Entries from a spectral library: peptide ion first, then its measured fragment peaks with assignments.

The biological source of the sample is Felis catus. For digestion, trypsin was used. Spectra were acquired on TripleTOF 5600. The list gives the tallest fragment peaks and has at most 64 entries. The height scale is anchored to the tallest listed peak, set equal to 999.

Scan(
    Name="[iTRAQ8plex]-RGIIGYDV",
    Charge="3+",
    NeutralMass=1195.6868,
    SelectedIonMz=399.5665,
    peaks=[(112.090, 69), (127.087, 67), (136.077, 999, "imm(Y)"), (143.117, 174), (145.103, 89), (152.072, 134), (153.109, 157), (158.089, 104), (163.107, 89), (173.087, 74), (175.120, 201), (187.103, 78), (193.099, 156), (201.191, 67), (231.160, 76, "b1^2+"), (233.115, 126, "y2"), (259.671, 112, "b2^2+"), (302.217, 315), (305.161, 126), (305.217, 112), (313.188, 67), (315.725, 74), (316.213, 104, "b3^2+"), (348.254, 119), (372.758, 104, "b4^2+"), (375.253, 82), (376.246, 525), (401.266, 149, "b5^2+"), (419.286, 74), (444.289, 135), (447.318, 69), (461.308, 69, "b1"), (462.241, 67), (468.803, 120), (475.329, 67), (480.246, 126), (480.275, 82), (501.286, 112), (501.308, 173, "b2-17"), (518.326, 64), (518.351, 75), (532.331, 251), (532.355, 82), (540.312, 67, "b7^2+"), (551.289, 306), (551.320, 75), (586.381, 97), (586.406, 89), (603.422, 218, "a3"), (603.442, 187), (614.362, 97), (614.391, 128, "b3-17"), (614.416, 112), (631.414, 172, "b3"), (649.361, 62), (716.490, 67), (716.505, 166), (716.526, 89), (721.397, 97), (773.512, 67), (773.541, 67), (801.508, 95), (801.525, 164, "b5"), (935.534, 61)]
)
Chance of being right: 0.99